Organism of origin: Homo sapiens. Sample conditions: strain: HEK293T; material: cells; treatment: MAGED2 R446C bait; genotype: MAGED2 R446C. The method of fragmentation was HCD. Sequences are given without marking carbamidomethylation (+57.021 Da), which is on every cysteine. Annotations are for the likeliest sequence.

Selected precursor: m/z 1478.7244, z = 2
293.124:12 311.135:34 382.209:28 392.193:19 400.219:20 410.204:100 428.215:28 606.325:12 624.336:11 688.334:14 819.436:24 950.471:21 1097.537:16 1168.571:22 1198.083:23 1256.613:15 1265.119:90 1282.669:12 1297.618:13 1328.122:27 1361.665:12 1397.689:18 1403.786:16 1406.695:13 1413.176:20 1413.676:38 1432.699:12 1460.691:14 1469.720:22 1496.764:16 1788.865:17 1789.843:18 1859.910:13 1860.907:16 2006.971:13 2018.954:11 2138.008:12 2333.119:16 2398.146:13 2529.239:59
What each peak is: [(819.436, "y7"), (950.471, "y8"), (1097.537, "y9"), (1168.571, "y10"), (1297.618, "y11"), (1460.691, "y12"), (2018.954, "y17"), (2333.119, "y20"), (2529.239, "y22"), (1265.119, "y22++"), (1406.695, "y25++"), (428.215, "b5"), (624.336, "b7"), (1282.669, "b13"), (1397.689, "b14"), (1496.764, "b15"), (1788.865, "b17"), (1859.910, "b18"), (2006.971, "b19"), (2138.008, "b20"), (1198.083, "b22++"), (1328.122, "b24++"), (1413.176, "b26++"), (1256.613, "y22-NH3++"), (311.135, "b4-H2O"), (410.204, "b5-H2O"), (606.325, "b7-H2O"), (400.219, "a5"), (1469.720, "precursor-H2O++"), (1413.676, "b26++ iso1"), (1860.907, "b18 iso1")]
Candidates:
1) SGPSVPVSVQTKDDVYEAFMKEMEGLL | 99%
PTMs: none; Elemental formula: C130H206N30O44S2; Monoisotopic mass: 2955.4246 Da; Matched intensity: 84%; Bond coverage: 15 of 26; Source protein: WW domain-binding protein 11 (WBP11, Q9Y2W2); Organism: Homo sapiens; Precursor neutral mass: 2955.434 Da